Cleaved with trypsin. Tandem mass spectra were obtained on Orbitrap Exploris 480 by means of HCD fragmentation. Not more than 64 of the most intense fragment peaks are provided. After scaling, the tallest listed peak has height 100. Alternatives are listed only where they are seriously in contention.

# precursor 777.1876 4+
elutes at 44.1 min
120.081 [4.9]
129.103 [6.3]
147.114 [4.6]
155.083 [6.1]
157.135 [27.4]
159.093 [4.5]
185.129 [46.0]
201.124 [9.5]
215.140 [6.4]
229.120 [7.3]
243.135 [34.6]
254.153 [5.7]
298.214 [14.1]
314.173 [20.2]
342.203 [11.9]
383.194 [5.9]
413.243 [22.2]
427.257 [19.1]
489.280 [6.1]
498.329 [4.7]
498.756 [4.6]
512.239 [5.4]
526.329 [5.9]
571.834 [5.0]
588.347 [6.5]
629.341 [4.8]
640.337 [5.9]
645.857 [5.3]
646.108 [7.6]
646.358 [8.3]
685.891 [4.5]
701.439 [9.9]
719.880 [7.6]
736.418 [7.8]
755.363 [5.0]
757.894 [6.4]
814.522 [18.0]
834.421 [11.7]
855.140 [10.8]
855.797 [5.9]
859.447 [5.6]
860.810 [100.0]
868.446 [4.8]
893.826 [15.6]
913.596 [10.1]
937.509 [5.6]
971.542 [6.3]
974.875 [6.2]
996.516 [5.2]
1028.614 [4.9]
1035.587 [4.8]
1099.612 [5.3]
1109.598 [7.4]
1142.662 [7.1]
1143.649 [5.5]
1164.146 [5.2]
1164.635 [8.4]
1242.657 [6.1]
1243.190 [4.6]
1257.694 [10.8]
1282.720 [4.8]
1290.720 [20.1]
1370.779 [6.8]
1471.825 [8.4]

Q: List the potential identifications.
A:
#1 IALEVPGVEEKDIQITLDNDVLLVRGEK, confident, 99%

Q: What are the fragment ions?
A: 147.11: y1, 489.28: y4, 588.35: y5, 701.44: y6, 814.52: y7, 913.60: y8, 1028.61: y9, 1142.66: y10, 571.83: y10^2, 1257.69: y11, 629.34: y11^2, 1370.78: y12, 685.89: y12^2, 1471.83: y13, 736.42: y13^2, 1099.61: y19^2, 1164.15: y20^2, 1290.72: y23^2, 860.81: y23^3, 893.83: y24^3, 185.13: b2, 298.21: b3, 427.26: b4, 526.33: b5, 129.10: y1-18, 157.14: a2, 498.33: a5, 155.08: internal PG, 201.12: internal EV-28, 215.14: internal IT, 229.12: internal EV, 243.14: internal LE, 254.15: internal VPG, 314.17: internal ALE, 342.20: internal LEV, 383.19: internal EVPG, 413.24: internal ALEV, 512.24: internal PGVEE, 640.34: internal PGVEEK

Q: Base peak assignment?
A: That's y23^3 at m/z 860.810, in other words the last 23 residues (PGVEEKDIQITLDNDVLLVRGEK), charge 3+.